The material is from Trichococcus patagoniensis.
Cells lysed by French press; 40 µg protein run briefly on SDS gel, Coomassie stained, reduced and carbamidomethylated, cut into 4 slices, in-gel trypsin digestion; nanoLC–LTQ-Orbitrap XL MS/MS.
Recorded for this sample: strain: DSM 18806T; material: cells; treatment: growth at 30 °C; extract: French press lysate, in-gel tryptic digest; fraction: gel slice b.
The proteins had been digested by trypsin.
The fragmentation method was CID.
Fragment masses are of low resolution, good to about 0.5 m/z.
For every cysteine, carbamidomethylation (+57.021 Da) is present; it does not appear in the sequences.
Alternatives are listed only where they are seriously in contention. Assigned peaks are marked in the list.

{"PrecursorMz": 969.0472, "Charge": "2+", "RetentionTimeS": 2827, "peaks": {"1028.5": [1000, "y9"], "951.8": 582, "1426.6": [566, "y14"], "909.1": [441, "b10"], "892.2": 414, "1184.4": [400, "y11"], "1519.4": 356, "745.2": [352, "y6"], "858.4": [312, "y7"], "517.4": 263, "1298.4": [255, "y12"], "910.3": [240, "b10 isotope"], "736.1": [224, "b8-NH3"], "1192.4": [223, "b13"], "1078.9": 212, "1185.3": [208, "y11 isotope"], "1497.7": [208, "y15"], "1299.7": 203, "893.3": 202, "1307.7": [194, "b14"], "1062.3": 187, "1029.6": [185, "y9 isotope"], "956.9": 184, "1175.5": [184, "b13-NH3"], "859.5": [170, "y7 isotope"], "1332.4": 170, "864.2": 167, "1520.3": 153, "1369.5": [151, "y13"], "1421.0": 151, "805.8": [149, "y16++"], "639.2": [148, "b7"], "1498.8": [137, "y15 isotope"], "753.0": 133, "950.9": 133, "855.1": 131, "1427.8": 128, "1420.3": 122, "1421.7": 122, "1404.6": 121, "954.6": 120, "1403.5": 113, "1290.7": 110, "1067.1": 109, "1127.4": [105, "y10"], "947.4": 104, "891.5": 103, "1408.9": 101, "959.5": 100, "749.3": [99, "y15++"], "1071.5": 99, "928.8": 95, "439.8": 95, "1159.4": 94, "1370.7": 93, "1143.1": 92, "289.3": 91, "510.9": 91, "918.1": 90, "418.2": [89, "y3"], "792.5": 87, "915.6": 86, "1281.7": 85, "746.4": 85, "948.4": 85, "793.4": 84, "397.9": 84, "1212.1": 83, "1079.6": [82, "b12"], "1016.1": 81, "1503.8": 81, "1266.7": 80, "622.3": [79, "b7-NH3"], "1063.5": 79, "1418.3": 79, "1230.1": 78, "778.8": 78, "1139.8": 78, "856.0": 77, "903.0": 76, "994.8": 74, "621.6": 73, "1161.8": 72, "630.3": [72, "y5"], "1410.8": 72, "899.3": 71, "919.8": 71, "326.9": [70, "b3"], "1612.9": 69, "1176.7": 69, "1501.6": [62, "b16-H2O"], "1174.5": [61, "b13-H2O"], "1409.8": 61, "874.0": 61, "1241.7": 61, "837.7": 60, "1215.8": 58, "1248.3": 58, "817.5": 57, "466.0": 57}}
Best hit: LNVIAGANGVGIIDIVENR (prob. 99%)
PTMs: none
Molecular formula: C84H145N25O27
Theoretical neutral mass: 1936.0742 Da
Mass error: +2.9 ppm
Share of listed intensity explained: 44%
Protein match: Argininosuccinate synthase (argG, A0A2T5IMJ8)
Residues: 251-269